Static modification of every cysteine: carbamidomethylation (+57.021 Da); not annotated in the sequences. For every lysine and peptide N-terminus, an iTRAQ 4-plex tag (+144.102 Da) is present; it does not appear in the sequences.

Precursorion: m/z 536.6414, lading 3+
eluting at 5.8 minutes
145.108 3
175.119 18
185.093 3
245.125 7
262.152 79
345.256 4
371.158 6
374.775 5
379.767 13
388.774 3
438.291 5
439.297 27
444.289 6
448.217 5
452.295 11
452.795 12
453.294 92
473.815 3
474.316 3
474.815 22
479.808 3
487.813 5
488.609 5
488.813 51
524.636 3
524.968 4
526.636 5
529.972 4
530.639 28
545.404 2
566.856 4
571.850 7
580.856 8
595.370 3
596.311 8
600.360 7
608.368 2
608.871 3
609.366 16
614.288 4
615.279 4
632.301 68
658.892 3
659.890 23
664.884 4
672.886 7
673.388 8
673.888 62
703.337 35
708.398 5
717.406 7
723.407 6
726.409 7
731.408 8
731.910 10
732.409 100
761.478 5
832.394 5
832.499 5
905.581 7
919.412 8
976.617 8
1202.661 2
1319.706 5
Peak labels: y1 = 175.119 | y2 = 262.152 | y4 = 448.217 | y6 = 632.301 | y7 = 703.337 | y9 = 919.412 | y10^2+ = 596.311 | b2^2+ = 345.256 | b3^2+ = 388.774 | b4 = 905.581 | b4^2+ = 453.294 | b5 = 976.617 | b5^2+ = 488.813 | b7^2+ = 580.856 | b8^2+ = 609.366 | b9^2+ = 673.888 | b10^2+ = 717.406 | y2-NH3 = 245.125 | y6-H2O = 614.288 | y6-NH3 = 615.279 | b3-H2O^2+ = 379.767 | b4-H2O^2+ = 444.289 | b5-H2O^2+ = 479.808 | b7-H2O^2+ = 571.850 | b8-H2O^2+ = 600.360 | b9-H2O^2+ = 664.884 | b10-H2O^2+ = 708.398 | precursor-H2O^3+ = 530.639 | PS internal = 185.093 | PSGE internal = 371.158 | tag ion = 145.108
Putative peptide: KKSEAPSGESR
Posterior probability: 99%
Elemental formula: C59[13C]9H118N19[15N]3O22; Mass error: +1.2 ppm; Bonds covered: 9 of 10; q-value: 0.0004; Neutral mass: 1606.902 Da; Order taken from the database: P6-S7

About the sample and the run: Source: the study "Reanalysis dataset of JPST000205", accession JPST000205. The sample under study is from Homo sapiens. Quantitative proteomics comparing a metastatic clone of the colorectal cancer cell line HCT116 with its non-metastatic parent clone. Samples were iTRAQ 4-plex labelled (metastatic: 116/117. For digestion, trypsin was used. Instrument = LTQ Orbitrap Velos.